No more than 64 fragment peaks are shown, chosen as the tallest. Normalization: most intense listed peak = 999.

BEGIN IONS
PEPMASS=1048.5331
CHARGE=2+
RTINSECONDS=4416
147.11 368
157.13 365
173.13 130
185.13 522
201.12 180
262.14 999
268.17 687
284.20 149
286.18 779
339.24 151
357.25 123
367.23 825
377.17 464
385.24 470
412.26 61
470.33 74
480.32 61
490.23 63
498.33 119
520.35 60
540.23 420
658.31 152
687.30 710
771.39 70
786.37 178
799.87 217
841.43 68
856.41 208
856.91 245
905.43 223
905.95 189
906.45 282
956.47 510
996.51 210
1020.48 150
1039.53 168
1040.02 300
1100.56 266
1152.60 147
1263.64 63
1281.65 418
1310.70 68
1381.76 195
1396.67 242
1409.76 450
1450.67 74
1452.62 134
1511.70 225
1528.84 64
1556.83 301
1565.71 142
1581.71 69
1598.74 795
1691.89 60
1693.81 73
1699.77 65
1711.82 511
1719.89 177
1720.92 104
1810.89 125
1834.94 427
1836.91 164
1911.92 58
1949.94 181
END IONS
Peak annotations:
- y1 +K, 147.11
- y2 +D, 262.14
- y3 +D, 377.17
- y4 +Y, 540.23
- y5 +F, 687.30
- y6 +V, 786.37
- y8 +PL, 996.51
- y9 +R, 1152.60
- y10 +E, 1281.65
- y11 +D, 1396.67
- y12 +D, 1511.70
- y13 +S, 1598.74
- y13++, 799.87
- y14 +L, 1711.82
- y14++, 856.41
- y15 +V, 1810.89
- y15++, 905.95
- y16 +T, 1911.92
- y16++, 956.47
- b2 +AL, 185.13
- b3 +T, 286.18
- b4 +V, 385.24
- b5 +L, 498.33
- b10, 1100.56
- b12 +PL, 1310.70
- b13 +V, 1409.76
- b14 +F, 1556.83
- b15 +Y, 1719.89
- b16 +D, 1834.94
- b17 +D, 1949.94
- y10-H2O, 1263.64
- y13-NH3, 1581.71
- y14-H2O, 1693.81
- b3-H2O, 268.17
- b4-H2O, 367.23
- b5-H2O, 480.32
- a2, 157.13
- a4, 357.25
- a5, 470.33
- a13, 1381.76
- a14, 1528.84
- prec-H2O++, 1039.53
- prec-NH3++, 1040.02
- int. TV-CO, 173.13
- int. TV, 201.12
- y14++ iso1, 856.91
- y15++ iso1, 906.45
Best match: ALTVLSDDERPLVFYDDK [secure, 99%]
Cleavages seen: 15 of 17
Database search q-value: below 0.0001
From protein: ABC transporter related protein (Pden_1258, A1B1G9)
Organism: Paracoccus denitrificans
Observed mass: 2095.052 Da
Stretches of unproven order: A1-L2, P11-L12

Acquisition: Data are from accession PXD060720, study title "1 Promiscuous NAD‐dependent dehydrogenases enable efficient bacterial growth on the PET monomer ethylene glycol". Sample origin: Paracoccus denitrificans SD1. Recorded for this sample: material: cells. The peptides result from digestion with trypsin. Which instrument and fragmentation? Orbitrap Exploris 480 and HCD.